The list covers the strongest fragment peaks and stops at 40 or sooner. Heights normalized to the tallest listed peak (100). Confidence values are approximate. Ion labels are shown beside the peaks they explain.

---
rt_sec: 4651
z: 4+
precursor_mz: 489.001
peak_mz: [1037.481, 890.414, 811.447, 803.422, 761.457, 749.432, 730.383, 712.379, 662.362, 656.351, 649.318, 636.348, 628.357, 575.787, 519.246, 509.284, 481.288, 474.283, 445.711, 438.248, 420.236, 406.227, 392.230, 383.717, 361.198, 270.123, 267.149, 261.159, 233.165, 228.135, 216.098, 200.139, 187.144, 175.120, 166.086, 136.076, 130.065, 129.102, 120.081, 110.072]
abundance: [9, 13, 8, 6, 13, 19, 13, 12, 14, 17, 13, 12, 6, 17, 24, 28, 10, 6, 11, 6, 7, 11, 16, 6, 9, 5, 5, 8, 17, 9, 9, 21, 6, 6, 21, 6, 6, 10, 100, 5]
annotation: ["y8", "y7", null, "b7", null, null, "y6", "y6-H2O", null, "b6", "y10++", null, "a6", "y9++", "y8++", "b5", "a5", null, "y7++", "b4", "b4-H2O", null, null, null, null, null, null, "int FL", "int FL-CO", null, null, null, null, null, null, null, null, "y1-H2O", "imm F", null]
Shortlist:
- RPPSAFFLFC(+57.02)SENRPK: 90%
PTMs: carbamidomethylation on C10
Molecular formula: C89H133N25O23S
Calculated mass: 1951.9727 Da
Share of listed intensity explained: 61%
Bonds covered: 7 of 15
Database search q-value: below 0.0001
Species: Mus musculus
Measured neutral mass: 1951.975 Da

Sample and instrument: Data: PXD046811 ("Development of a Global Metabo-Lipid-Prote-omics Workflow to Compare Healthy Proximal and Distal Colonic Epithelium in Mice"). The sample was obtained from Mus musculus. Proteolysis: trypsin. Peptides were fragmented with HCD and the spectra were recorded on Q Exactive HF-X.